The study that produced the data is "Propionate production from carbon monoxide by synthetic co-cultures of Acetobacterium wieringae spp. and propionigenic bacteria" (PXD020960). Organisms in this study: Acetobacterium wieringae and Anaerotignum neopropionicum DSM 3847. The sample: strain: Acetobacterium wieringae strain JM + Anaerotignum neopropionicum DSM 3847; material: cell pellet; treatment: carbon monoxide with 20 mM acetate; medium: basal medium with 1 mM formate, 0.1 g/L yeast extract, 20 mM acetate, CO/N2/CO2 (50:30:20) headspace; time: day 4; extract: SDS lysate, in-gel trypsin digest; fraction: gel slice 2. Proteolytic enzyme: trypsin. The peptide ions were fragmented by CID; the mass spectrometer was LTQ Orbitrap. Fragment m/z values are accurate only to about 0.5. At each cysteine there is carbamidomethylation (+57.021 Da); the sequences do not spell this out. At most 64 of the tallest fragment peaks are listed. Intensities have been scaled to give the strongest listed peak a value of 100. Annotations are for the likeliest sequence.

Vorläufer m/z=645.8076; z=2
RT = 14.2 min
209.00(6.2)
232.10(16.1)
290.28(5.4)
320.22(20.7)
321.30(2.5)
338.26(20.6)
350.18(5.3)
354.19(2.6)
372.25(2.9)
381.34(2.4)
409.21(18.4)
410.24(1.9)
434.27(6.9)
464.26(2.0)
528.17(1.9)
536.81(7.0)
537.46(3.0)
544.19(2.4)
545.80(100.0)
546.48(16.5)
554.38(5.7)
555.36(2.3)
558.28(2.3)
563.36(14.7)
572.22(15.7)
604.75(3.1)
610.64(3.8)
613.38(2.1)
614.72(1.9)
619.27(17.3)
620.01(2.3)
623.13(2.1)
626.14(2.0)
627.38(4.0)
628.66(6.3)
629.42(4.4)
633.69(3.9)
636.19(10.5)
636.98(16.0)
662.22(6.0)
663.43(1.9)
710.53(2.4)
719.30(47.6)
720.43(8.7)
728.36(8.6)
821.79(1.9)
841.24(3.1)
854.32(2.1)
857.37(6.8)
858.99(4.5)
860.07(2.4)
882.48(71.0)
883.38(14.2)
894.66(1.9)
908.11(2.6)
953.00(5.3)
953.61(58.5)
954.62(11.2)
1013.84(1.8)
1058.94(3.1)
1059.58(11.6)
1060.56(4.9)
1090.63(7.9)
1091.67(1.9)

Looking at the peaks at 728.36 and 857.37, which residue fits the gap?
The residue matching the gap of 129.01 is glutamate (E), residue mass 129.04.

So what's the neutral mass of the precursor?
Taking the proton mass 1.00728 off the m/z and then multiplying by 2 gives 1289.601 Da.

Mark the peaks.
y2: 232.10
y4: 434.27
y5: 563.36
y7: 719.30
y8: 882.48
y9: 953.61
y10: 1090.63
y10^2: 545.80
b3: 338.26
b4: 409.21
b5: 572.22
b7: 728.36
b8: 857.37
b10: 1059.58
b3-18: 320.22
b5-18: 554.38
b7-18: 710.53
a4: 381.34
parent-18^2: 636.98
b4+i: 410.24
b5-18+i: 555.36
y7+i: 720.43
y8+i: 883.38
y9+i: 954.62
b10+i: 1060.56
y10+i: 1091.67

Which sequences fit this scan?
{"SIHAYGVESDGR": 0.99}